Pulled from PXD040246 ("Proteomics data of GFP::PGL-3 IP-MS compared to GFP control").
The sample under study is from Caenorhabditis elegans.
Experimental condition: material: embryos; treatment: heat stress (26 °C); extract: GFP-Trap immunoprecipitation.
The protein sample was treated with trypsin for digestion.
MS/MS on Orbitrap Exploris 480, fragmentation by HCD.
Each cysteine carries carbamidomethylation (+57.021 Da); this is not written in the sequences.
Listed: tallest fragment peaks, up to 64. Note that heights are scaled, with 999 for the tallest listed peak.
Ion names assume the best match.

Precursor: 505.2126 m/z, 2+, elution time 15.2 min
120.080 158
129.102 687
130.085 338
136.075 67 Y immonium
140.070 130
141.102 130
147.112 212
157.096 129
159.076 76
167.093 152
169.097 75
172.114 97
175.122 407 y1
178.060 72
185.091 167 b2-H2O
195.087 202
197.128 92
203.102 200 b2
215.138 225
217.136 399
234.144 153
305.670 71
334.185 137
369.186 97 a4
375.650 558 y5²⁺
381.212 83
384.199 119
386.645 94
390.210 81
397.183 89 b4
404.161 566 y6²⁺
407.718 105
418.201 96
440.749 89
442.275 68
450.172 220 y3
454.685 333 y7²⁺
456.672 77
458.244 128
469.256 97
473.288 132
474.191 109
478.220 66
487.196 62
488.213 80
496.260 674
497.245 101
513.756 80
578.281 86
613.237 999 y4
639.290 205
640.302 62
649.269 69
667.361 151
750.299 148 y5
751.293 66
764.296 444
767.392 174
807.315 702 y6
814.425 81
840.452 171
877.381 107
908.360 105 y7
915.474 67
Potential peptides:
  TTGHYCDR [very high]
Elemental formula: C40H60N14O15S; Explained intensity: 38%; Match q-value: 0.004; Protein match: Laminin subunit beta-1 (lam-1, O44565); Position in protein: 897-904; Species: Caenorhabditis elegans; Neutral mass: 1008.411 Da